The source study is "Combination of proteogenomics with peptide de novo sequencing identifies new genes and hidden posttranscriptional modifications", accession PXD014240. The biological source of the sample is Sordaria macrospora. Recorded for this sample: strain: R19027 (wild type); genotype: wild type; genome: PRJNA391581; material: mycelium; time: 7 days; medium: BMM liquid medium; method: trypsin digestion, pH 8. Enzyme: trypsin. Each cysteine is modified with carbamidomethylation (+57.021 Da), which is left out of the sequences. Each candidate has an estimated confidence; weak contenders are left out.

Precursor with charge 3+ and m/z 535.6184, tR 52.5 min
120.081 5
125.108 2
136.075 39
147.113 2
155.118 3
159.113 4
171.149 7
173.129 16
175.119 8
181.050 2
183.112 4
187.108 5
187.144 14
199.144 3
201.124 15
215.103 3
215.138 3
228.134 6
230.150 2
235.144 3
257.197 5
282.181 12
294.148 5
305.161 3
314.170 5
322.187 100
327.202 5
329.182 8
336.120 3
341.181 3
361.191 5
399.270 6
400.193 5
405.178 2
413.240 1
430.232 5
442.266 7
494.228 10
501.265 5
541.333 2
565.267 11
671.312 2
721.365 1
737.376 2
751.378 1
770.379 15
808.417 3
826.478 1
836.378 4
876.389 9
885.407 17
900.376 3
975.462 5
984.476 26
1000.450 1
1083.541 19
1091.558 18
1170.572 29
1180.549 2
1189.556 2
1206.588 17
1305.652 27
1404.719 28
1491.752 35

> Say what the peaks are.
y1 at 175.119, y2 at 322.187, y4 at 565.267, y5 2+ at 361.191, y9 at 1091.558, y10 at 1206.588, y11 at 1305.652, y12 at 1404.719, y13 at 1491.752, b2 at 201.124, y2-NH3 at 305.161, y7-NH3 at 876.389, y8-NH3 at 975.462, y10-NH3 at 1189.556, y13-H2O 2+ at 737.376, b2-H2O at 183.112, b3-H2O at 282.181, a2 at 173.129, SV-CO internal at 159.113, VV-CO internal at 171.149, SV internal at 187.108, VV internal at 199.144, VD internal at 215.103, VVD internal at 314.170, DRQ internal at 400.193, VVDV internal at 413.240, imm. F at 120.081

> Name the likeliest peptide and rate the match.
LSVVDVVGDRQDFR, probability 99%
Apparently also in the isolation window: TINLVYGDYAAEM(+15.99)K, 3+, precursor 535.26. Ions: y1 at 147.113, b2 at 215.138, y2 at 294.148, b3 at 329.182, b4 at 442.266, y4 at 494.228, b5 at 541.333, y8 at 900.376